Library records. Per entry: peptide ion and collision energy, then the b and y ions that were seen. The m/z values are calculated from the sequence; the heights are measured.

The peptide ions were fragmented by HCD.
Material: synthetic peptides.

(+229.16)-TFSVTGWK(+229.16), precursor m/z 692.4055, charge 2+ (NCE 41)
-----
331.218, 0.71 [b1]
376.276, 0.85 [y1]
478.286, 0.42 [b2]
562.355, 0.29 [y2]
565.318, 1.00 [b3]
619.377, 0.64 [y3]
664.387, 0.39 [b4]
720.424, 0.72 [y4]
765.434, 0.34 [b5]
819.493, 0.22 [y5]
822.456, 0.34 [b6]
906.525, 0.31 [y6]
1008.535, 0.09 [b7]
1053.593, 0.23 [y7]
-----

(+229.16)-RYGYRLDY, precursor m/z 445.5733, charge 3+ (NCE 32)
-----
182.081, 0.21 [y1]
193.639, 0.07 [b1^2]
297.108, 0.05 [y2]
385.213, 1.00 [b4^2]
386.271, 0.03 [b1]
519.806, 0.04 [b6^2]
566.293, 0.07 [y4]
729.357, 0.05 [y5]
786.378, 0.10 [y6]
949.441, 0.07 [y7]
-----

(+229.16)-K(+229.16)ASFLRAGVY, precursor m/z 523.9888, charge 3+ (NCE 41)
-----
182.081, 0.44 [y1]
281.150, 0.07 [y2]
294.218, 0.18 [b1^2]
329.736, 0.13 [b2^2]
373.252, 0.38 [b3^2]
409.208, 0.02 [y4]
446.786, 1.00 [b4^2]
503.328, 0.56 [b5^2]
565.309, 0.07 [y5]
581.379, 0.04 [b6^2]
587.428, 0.02 [b1]
645.408, 0.09 [b8^2]
658.465, 0.02 [b2]
678.393, 0.16 [y6]
745.497, 0.04 [b3]
825.462, 0.13 [y7]
892.566, 0.07 [b4]
912.494, 0.25 [y8]
983.531, 0.47 [y9]
1005.650, 0.04 [b5]
-----